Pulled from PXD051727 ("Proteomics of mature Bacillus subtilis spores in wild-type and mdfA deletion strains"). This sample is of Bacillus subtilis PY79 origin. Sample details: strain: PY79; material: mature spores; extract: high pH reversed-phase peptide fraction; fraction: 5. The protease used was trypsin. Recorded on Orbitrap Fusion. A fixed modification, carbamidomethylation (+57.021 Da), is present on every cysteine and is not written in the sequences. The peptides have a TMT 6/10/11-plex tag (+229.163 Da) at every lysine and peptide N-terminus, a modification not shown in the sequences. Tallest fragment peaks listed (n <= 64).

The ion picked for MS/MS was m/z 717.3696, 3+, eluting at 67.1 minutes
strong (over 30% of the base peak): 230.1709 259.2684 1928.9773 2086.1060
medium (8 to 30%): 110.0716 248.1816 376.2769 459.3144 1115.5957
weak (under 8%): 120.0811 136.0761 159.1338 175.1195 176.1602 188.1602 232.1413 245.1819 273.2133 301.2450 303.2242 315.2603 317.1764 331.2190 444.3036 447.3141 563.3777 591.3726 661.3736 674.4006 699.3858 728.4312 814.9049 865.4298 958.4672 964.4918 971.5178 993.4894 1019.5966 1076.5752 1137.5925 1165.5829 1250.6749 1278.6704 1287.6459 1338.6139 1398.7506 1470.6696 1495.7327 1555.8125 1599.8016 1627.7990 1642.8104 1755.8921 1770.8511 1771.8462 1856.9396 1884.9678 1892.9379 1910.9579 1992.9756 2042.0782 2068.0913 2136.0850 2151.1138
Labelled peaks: whole tag at 230.1709; y1 at 376.2769; H immonium at 110.0716; y2-CH4SO at 459.3144; b1 at 331.2190; b3 at 591.3726; y12-CH4SO at 1495.7327; b2 at 444.3036; y13-CH4SO at 1642.8104; F immonium at 120.0811; b13 at 1627.7990; a13 at 1599.8016; a10 at 1250.6749; a1 at 303.2242; a9 at 1137.5925; y14-CH4SO at 1755.8921; y4-CH4SO at 661.3736; b4 at 728.4312; b10 at 1278.6704; y10-CH4SO at 1287.6459; a3 at 563.3777; b9 at 1165.5829
Ranking:
#1 TIFHAGDTALFSDM(ox)K plus a sodium ion in place of a proton (+21.982 Da), site not determined (low, 40%)
Neutral mass: 2149.087 Da